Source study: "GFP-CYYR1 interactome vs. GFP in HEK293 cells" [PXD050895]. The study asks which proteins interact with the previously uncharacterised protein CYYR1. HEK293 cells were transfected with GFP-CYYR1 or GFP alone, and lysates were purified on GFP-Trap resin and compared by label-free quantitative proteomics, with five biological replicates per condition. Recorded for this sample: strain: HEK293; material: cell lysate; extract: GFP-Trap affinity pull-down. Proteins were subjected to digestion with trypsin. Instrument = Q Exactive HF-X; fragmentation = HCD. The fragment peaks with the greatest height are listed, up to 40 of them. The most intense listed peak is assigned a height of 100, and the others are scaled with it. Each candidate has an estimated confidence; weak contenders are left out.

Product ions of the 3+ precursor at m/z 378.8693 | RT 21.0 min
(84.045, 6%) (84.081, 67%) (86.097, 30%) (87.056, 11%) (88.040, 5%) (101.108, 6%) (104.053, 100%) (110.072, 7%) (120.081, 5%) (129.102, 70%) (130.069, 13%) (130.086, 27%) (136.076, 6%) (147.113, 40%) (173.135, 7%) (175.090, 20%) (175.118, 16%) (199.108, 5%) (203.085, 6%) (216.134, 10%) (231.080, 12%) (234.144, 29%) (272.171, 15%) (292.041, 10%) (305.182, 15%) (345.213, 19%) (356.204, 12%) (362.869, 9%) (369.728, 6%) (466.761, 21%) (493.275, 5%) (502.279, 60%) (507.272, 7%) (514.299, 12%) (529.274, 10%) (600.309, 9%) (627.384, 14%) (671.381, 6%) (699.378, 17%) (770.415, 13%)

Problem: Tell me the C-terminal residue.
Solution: Lysine, symbol K.

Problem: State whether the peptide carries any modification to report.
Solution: The answer is no.

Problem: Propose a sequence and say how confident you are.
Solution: {"MASRVDAVASK": "firm"}

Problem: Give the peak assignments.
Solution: {"K-17 immonium": 84.081, "D immonium": 88.040, "K immonium": 101.108, "M immonium": 104.053, "y1-18": 129.102, "y1-17": 130.086, "y1": 147.113, "a2": 175.090, "b2": 203.085, "y2-18": 216.134, "y2": 234.144, "y3": 305.182, "y9^2": 466.761, "y10-18^2": 493.275, "y10^2": 502.279}

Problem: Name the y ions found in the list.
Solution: y1, y2, y3, y9 and y10.